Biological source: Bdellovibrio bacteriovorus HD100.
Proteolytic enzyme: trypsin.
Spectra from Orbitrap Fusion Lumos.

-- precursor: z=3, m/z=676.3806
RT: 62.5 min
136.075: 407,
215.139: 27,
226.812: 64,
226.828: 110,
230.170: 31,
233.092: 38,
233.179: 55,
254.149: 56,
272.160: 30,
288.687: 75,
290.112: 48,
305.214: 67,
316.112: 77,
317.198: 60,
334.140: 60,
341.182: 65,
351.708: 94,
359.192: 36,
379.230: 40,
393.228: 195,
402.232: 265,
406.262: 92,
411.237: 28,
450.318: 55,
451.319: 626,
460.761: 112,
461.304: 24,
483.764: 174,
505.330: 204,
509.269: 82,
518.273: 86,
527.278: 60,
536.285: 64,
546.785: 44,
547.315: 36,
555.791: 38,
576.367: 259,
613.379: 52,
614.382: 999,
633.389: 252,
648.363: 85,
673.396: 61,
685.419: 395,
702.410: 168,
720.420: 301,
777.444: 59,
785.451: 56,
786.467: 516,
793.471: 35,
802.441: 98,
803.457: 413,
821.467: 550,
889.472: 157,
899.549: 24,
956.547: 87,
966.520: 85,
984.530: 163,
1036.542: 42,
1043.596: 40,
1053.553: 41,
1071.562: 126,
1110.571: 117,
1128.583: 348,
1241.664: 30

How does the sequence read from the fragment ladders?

Precursor record: m/z 676.3806 | charge 3+ | neutral mass 2026.120 Da.

The y series is read from the C-terminus and starts from water plus a proton (19.018):
y1 451.319: +432.301 = K(+304.21)
y2 614.382: +163.063 = Y
y3 685.419: +71.037 = A
y4 786.467: +101.048 = T
y5 899.549: +113.082 = L/I
y7 1043.596: +144.047 = tentatively G + S, order unknown
Spacing between the final y ion and MH+: 983.53 = a gap, left open

The b ladder begins at 1.007 (a proton) and is read from the N-terminus:
b1 406.262: +405.255 = T with the terminal +304.21
b2 505.330: +99.068 = V
b3 576.367: +71.037 = A
b4 633.389: +57.022 = G
b5 720.420: +87.031 = S
b6 821.467: +101.047 = T
b7 984.530: +163.063 = Y
b8 1071.562: +87.032 = S
b9 1128.583: +57.021 = G
b10 1241.664: +113.081 = L/I

Spectrum assigned to (tmtpro)-TVAGSTYSGITAYK(tmtpro) (calc. 2026.123 Da). The steps do not tell L from I, so the letters chosen there are not shown by the ladders.

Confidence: firm, 99%
Peak annotations: 136.075 is imm. Y; 215.139 is int IT; 254.149 is int GIT-H2O; 272.160 is int GIT; 305.214 is whole tag; 359.192 is int SGIT; 406.262 is b1+; 451.319 is y1+; 505.330 is b2+; 576.367 is b3+; 614.382 is y2+; 633.389 is b4+; 685.419 is y3+; 702.410 is b5-H2O+; 720.420 is b5+; 786.467 is y4+; 793.471 is a6+; 802.441 is y13-H2O++; 803.457 is b6-H2O+; 821.467 is b6+; 899.549 is y5+; 966.520 is b7-H2O+; 984.530 is b7+; 1043.596 is y7+; 1053.553 is b8-H2O+; 1071.562 is b8+; 1110.571 is b9-H2O+; 1128.583 is b9+; 1241.664 is b10+